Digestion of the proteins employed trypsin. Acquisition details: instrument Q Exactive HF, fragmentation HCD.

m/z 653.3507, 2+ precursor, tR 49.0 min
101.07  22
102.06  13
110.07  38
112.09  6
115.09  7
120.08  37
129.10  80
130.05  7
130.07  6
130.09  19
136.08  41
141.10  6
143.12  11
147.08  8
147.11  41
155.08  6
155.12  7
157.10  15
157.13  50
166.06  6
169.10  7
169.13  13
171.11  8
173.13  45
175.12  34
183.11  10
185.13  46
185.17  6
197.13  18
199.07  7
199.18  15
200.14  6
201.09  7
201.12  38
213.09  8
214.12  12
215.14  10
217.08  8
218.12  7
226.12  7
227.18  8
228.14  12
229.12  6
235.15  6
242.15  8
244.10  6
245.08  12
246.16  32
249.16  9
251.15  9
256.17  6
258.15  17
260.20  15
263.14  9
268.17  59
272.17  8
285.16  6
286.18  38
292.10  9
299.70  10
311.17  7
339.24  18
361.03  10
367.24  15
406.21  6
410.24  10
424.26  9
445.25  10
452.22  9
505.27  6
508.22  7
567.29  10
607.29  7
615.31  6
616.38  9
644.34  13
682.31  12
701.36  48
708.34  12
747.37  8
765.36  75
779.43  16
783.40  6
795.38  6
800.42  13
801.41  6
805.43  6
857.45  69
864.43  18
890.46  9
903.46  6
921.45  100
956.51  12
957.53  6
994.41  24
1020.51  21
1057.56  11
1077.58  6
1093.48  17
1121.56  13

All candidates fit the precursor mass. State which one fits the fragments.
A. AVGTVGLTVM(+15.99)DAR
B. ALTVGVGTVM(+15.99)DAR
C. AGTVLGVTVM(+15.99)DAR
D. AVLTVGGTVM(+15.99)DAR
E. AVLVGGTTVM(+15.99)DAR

The answer is B. Matched b and y ion counts: 7 for A, 12 for B, 6 for C, 8 for D and 6 for E.

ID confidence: 99%
Peak assignments: 112.09 R-NH3 immonium, 157.13 a2+, 175.12 y1+, 185.13 b2+, 214.12 internal GVG, 246.16 y2+, 256.17 internal VGV, 258.15 internal TVG, 268.17 b3-H2O+, 286.18 b3+, 367.24 b4-H2O+, 424.26 b5-H2O+, 452.22 y9-H2O++, 508.22 y4+, 607.29 y5+, 644.34 prec-H2O++, 701.36 y7-CH4SO+, 708.34 y6+, 765.36 y7+, 800.42 y8-CH4SO+, 857.45 y9-CH4SO+, 864.43 y8+, 921.45 y9+, 956.51 y10-CH4SO+, 1020.51 y10+, 1121.56 y11+